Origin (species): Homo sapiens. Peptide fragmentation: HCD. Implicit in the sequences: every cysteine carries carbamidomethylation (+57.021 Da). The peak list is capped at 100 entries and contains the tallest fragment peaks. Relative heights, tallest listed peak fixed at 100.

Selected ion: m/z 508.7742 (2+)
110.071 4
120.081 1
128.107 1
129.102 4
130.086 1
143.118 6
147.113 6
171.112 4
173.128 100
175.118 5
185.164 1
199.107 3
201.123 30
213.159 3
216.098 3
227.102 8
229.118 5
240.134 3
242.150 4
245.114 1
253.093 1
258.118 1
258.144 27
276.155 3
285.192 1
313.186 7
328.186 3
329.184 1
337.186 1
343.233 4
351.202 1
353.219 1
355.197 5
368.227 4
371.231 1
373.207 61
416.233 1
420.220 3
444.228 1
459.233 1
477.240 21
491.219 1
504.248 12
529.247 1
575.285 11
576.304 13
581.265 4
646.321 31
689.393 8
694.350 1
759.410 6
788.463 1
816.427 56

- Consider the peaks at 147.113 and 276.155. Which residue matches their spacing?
  A gap of 129.042 fits glutamate (E), residue mass 129.043.

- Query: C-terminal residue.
  K = lysine.

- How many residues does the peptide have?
  It has 10 residues.

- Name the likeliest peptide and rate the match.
  SLGLAAMPEK
Certainty: very strong, 99%

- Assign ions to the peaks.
  147.113 → y1
276.155 → y2
373.207 → y3
504.248 → y4
575.285 → y5
646.321 → y6
759.410 → y7
816.427 → y8
201.123 → b2
258.144 → b3
371.231 → b4
129.102 → y1-H2O
130.086 → y1-NH3
355.197 → y3-H2O
240.134 → b3-H2O
353.219 → b4-H2O
173.128 → a2
343.233 → a4
143.118 → LG-CO internal
171.112 → LG internal
199.107 → PE-CO internal
227.102 → PE internal
242.150 → GLA internal
313.186 → GLAA internal